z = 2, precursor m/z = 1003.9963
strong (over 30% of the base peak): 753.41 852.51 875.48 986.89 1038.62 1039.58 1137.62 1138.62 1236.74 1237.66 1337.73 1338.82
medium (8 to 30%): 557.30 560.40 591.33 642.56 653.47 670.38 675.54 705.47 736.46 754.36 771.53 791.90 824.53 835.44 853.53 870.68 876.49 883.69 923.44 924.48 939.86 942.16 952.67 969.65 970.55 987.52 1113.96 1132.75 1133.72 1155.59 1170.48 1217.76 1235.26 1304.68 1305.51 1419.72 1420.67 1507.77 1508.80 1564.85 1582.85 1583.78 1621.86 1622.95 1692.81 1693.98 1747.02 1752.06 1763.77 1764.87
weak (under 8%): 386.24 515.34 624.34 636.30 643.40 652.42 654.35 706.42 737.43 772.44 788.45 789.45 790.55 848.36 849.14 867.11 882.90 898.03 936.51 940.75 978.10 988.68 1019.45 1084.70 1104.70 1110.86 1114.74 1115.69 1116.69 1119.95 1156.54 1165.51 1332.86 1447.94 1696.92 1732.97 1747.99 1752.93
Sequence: [Carbamidomethyl]-AQENGLTVVDAFNFEAPK (65%)
Assigned peaks: 386.24 b_3 | 557.30 b_5 | 591.33 y_5 | 652.42 b_6-H2O | 653.47 b_6-NH3 | 654.35 b_6-NH3 isotope | 670.38 b_6 | 705.47 y_6 | 706.42 y_6 isotope | 753.41 b_7-H2O | 771.53 b_7 | 835.44 y_7-NH3 | 852.51 y_7 | 867.11 y_16-H2O++ | 923.44 y_8 | 924.48 y_8 isotope | 969.65 b_9 | 970.55 b_9 isotope | 1038.62 y_9 | 1039.58 y_9 isotope | 1084.70 b_10 | 1137.62 y_10 | 1138.62 y_10 isotope | 1155.59 b_11 | 1156.54 b_11 isotope | 1236.74 y_11 | 1237.66 y_11 isotope | 1337.73 y_12 | 1338.82 y_12 isotope | 1507.77 y_14 | 1508.80 y_14 isotope | 1621.86 y_15 | 1622.95 y_15 isotope | 1692.81 b_15 | 1732.97 y_16-H2O | 1763.77 b_16 | 1764.87 b_16 isotope

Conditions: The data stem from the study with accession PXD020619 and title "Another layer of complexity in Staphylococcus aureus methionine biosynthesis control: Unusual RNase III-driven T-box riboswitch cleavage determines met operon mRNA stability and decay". Species: Staphylococcus aureus subsp. aureus str. Newman. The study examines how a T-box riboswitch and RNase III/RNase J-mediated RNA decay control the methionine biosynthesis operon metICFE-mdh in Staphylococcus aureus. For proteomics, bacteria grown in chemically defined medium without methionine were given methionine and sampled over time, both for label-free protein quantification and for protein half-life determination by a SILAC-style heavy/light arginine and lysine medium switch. Digestion enzyme: trypsin. The technique used to fragment the peptides was CID. Fragments were measured at unit resolution, so match them within 0.5 m/z.